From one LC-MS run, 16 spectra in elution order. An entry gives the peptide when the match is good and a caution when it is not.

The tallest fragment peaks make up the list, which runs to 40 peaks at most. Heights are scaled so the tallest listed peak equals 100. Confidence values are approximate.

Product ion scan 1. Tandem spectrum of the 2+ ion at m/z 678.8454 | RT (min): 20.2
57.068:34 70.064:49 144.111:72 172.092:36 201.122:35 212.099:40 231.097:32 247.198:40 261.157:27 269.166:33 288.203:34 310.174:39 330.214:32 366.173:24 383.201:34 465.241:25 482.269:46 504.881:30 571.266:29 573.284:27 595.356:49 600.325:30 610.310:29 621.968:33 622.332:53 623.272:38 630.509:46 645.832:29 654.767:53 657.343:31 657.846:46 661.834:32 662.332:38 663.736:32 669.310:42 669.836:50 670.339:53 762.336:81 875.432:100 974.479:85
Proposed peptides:
* NPK[+43.0058]VIENSEGAR (30%)
* [+43.0058]-NPKVIENSEGAR (5%)
The fragments leave the site open.
Assignments for the first candidate:
Imm-P	70.064
b2	212.099
b3-NH3	366.173
b3	383.201
b4-NH3	465.241
b4	482.269
b5	595.356
parent-H2O²⁺	669.836
parent-NH3²⁺	670.339
y7	762.336
y8	875.432
y9	974.479

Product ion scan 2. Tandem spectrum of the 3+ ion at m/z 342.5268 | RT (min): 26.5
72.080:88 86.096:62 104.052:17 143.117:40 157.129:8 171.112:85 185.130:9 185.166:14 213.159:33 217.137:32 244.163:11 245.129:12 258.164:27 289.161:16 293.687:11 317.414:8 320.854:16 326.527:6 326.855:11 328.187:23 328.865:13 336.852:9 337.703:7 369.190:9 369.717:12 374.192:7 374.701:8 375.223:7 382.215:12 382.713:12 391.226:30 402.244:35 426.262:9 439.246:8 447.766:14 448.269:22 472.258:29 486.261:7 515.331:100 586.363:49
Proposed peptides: unidentified

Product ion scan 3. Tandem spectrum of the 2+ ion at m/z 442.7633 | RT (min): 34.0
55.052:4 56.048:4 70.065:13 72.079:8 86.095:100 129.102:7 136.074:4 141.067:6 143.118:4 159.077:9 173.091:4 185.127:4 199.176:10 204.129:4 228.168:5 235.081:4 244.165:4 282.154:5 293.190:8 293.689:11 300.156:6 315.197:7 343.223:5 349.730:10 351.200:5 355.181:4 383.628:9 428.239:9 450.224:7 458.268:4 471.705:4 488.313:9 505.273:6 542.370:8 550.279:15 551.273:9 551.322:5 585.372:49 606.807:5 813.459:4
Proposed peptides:
* ADLPGLK[+43.0058]K (15%)
* ADLPGLKK[+43.0058] (10%)
The fragments leave the site open.
Assignments for the first candidate:
Imm-P	70.065
Imm-L/I	86.095
y1-H2O	129.102
a2	159.077
y5²⁺	293.190
b3	300.156
y6²⁺	349.730
y5	585.372

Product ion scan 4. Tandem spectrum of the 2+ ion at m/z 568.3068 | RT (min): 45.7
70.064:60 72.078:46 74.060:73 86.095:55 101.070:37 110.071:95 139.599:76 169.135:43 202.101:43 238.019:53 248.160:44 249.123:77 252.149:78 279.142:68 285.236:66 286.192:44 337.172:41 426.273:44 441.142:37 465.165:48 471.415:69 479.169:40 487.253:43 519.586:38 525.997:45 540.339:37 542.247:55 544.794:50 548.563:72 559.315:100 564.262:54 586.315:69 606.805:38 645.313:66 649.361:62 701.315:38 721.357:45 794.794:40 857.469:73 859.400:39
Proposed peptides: unidentified

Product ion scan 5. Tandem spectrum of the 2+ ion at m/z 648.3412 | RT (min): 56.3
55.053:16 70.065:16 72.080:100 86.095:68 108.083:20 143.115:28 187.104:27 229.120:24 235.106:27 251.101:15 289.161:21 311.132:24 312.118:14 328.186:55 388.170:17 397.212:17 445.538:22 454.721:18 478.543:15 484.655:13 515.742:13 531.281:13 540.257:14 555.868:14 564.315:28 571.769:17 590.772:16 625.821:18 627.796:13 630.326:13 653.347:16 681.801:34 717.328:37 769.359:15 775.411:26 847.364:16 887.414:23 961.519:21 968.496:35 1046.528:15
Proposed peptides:
* [+27.9949]-SLVSLDLNHNR (80%)
* S[+27.9949]LVSLDLNHNR (10%)
The fragments leave the site open.
Protein: Polygalacturonase inhibitor (L484_028058, W9SID6)
Assignments for the first candidate:
Imm-V	72.080
Imm-L/I	86.095
b2	229.120
y2	289.161
b3	328.186
b4-H2O	397.212
y4	540.257
y5	653.347
y8	968.496

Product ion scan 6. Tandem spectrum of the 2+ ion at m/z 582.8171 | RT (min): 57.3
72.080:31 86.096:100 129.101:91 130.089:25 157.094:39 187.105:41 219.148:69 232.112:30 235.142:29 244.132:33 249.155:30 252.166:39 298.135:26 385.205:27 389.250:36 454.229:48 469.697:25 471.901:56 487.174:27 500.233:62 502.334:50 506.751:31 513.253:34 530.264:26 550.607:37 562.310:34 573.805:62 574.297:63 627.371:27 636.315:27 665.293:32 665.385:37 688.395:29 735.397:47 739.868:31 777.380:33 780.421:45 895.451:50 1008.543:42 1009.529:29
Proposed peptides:
* [+27.9949]-KLDDYLLTR (85%)
Explained intensity: 39% | Protein: Elongation factor 1-delta (L484_005497, W9RY62)
Assignments:
Imm-L/I	86.096
a1	129.101
b3	385.205
y3	389.250
b4	500.233
y4	502.334
parent-H2O²⁺	573.805
parent-NH3²⁺	574.297
y6	780.421
y7	895.451
y8	1008.543

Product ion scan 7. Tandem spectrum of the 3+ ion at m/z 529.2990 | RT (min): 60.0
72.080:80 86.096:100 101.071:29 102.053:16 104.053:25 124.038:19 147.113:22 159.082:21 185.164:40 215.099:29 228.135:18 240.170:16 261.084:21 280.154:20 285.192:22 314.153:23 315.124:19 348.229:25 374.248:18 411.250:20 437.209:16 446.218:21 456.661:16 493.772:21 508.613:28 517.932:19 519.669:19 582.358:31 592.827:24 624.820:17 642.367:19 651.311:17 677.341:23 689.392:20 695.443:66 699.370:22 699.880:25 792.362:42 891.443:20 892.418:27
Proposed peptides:
* K[+43.0058]LPSILVDESSVQK (35%)
Assignments:
Imm-V	72.080
Imm-L/I	86.096
Imm-Q	101.071
Imm-E	102.053
y1	147.113
int(VQ)	228.135
b2	285.192
b6²⁺	348.229
y8²⁺	446.218
b5	582.358
y6	677.341
b6	695.443
y13-NH3²⁺	699.370
y7	792.362
y8	891.443

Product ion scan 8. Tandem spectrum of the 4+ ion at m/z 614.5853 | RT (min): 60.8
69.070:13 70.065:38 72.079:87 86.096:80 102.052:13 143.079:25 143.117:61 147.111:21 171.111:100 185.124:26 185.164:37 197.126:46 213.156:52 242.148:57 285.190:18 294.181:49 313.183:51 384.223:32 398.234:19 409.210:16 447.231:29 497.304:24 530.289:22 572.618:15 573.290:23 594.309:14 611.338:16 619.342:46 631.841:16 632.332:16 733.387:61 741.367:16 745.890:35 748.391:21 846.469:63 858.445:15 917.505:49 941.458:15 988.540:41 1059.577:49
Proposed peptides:
* VIVAIENPQDITVQSARPYGQR at M+1 (60%)
Assignments:
Imm-P	70.065
Imm-V	72.079
Imm-L/I	86.096
a2	185.164
b2	213.156
y11²⁺	631.841
y13²⁺	745.890
y15²⁺	858.445

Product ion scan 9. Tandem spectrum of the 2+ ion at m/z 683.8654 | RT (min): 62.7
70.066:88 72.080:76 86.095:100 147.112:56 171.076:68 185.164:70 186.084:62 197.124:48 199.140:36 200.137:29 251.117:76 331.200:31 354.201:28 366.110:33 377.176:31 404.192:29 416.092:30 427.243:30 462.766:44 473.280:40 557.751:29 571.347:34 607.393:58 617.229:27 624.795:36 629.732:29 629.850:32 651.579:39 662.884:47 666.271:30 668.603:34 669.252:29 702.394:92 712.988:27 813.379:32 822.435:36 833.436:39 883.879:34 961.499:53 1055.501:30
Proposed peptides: unidentified

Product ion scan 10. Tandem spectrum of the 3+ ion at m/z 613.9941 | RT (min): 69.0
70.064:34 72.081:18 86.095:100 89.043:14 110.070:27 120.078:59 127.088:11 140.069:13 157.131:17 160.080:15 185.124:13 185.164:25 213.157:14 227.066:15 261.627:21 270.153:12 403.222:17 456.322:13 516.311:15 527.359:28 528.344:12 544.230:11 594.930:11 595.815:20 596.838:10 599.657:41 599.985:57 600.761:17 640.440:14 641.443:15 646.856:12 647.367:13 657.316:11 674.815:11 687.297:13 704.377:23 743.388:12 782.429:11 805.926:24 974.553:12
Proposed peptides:
* GGFK[+43.0058]DTHADDLLAPVLK (30%)
Assignments:
Imm-P	70.064
Imm-V	72.081
Imm-L/I	86.095
Imm-H	110.070
Imm-F	120.078
y4	456.322
y5	527.359
b10²⁺	544.230
b11²⁺	600.761
y6	640.440
y12²⁺	646.856
b12²⁺	657.316
y13²⁺	704.377

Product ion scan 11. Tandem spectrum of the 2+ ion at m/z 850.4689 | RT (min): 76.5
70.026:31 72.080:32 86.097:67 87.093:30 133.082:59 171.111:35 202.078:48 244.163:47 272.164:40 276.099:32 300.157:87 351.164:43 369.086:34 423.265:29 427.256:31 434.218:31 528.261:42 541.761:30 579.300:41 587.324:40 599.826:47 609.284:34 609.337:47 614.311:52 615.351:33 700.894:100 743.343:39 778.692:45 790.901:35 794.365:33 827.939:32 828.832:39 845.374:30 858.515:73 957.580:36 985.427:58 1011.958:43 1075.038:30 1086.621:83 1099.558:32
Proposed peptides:
* [+27.9949]-TGISNIEVPITFRPK (30%)
* T[+27.9949]GISNIEVPITFRPK (5%)
The fragments leave the site open.
Assignments for the first candidate:
Imm-V	72.080
Imm-L/I	86.097
y2	244.163
b3	300.157
b6	614.311
y12²⁺	700.894
b7	743.343
y7	858.515
y8	957.580
y9	1086.621

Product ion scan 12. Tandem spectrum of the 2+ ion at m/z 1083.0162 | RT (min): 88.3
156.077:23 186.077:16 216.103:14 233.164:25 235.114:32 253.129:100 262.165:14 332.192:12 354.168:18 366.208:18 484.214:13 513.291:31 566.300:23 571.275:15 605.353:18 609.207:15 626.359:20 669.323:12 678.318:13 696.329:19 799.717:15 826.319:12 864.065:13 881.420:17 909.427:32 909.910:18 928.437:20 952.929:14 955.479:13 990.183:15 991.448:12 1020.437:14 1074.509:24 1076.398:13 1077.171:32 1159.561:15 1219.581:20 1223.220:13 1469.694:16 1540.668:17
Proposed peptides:
* LFSQGYSYTYDDVIFLPH (99%)
Explained intensity: 49% | Protein: Inosine-5'-monophosphate dehydrogenase (L484_019247, W9RD41)
Assignments:
y1	156.077
a2	233.164
y2	253.129
y3	366.208
y4	513.291
y5	626.359
b6-H2O	678.318
b6	696.329
y15²⁺	909.427
b8-H2O	928.437
y16²⁺	952.929
y8	955.479
parent-NH3²⁺	1074.509
y10	1219.581
y12	1469.694

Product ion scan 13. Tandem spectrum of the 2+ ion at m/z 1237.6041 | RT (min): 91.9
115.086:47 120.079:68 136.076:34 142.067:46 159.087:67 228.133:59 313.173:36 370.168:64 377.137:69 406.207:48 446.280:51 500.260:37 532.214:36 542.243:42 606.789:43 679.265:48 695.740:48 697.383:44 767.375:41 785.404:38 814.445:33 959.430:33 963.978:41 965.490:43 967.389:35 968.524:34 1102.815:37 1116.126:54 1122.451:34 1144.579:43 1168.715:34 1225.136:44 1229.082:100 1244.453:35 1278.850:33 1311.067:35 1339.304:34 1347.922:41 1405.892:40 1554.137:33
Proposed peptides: no reliable match

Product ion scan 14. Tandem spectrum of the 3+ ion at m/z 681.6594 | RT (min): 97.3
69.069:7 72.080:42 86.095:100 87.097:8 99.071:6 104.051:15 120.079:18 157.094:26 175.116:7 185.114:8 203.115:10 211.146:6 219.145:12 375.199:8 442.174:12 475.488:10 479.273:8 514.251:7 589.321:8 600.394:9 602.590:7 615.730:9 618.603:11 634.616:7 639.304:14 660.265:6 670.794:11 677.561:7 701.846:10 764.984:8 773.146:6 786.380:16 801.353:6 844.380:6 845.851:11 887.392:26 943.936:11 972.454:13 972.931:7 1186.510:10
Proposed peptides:
* VGISEIAESFMAFNTNYK, carrying a sodium ion in place of a proton (+21.982 Da) at an undetermined site (40%)
Assignments:
Imm-V	72.080
Imm-L/I	86.095
Imm-L/I iso1	87.097
Imm-M	104.051
Imm-F	120.079
y5	639.304
y6	786.380
y15²⁺	887.392
y16²⁺	943.936
y17²⁺	972.454

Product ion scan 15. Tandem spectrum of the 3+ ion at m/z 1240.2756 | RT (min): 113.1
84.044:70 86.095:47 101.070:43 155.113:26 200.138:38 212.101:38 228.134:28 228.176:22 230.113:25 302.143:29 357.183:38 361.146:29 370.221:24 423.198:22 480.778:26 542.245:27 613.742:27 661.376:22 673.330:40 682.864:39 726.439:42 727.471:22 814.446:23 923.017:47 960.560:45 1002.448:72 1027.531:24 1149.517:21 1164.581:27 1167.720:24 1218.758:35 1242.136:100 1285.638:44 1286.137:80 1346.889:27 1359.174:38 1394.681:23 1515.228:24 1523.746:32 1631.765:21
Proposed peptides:
* NIQTCLEEAFSPYGISDWNSVFWAPHPGGAAIIK (90%)
Explained intensity: 67% | Protein: Stilbene synthase 4 (STS4, A0A1B2LQU7)
Assignments:
Imm-E-H2O	84.044
Imm-L/I	86.095
Imm-Q	101.070
a2	200.138
int(PGG)	212.101
b2	228.134
int(QT)	230.113
y10²⁺	480.778
b5-H2O	542.245
b6	673.330
y13²⁺	682.864
y8	726.439
y10	960.560
b9	1002.448
b10	1149.517
y23²⁺	1242.136
y24²⁺	1285.638
y24²⁺ iso1	1286.137
y25²⁺	1359.174
y26²⁺	1394.681
y28-NH3²⁺	1515.228
y28²⁺	1523.746
y30²⁺	1631.765

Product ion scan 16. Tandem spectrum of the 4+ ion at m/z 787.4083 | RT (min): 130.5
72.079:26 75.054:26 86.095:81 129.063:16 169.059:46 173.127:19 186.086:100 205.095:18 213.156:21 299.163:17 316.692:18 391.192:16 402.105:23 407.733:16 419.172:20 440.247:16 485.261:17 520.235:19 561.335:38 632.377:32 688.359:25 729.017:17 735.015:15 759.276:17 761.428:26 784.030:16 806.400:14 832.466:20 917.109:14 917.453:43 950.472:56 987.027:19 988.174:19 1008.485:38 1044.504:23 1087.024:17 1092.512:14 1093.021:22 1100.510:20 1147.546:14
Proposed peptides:
* GQIVSFGEMLIDFVPTVSGVSLAEAPGFLK with a potassium ion in place of a proton (+37.956 Da); the site is not settled (40%)
Assignments:
Imm-V	72.079
Imm-L/I	86.095
b2-NH3	169.059
b2	186.086
y6²⁺	316.692
y8-H2O²⁺	407.733
y5	561.335
y6	632.377
y7	761.428
y8	832.466
b10-H2O	1044.504

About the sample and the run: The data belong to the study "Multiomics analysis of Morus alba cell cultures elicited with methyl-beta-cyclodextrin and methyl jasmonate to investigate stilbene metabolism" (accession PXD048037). The sample originates from Morus alba. Morus alba cell suspension cultures were elicited with methyl-beta-cyclodextrin plus methyl jasmonate to study stilbene biosynthesis. Elicited and control cultures were sampled over a time course, and label-free proteomics was run at 24, 48 and 72 hours alongside RNA-seq used to reannotate the genome. Recorded for this sample: material: suspension culture cells; extract: total protein, phenol extraction, tryptic digest. The digest was prepared with trypsin. Which instrument and fragmentation? 6550 iFunnel Q-TOF LC/MS and CID.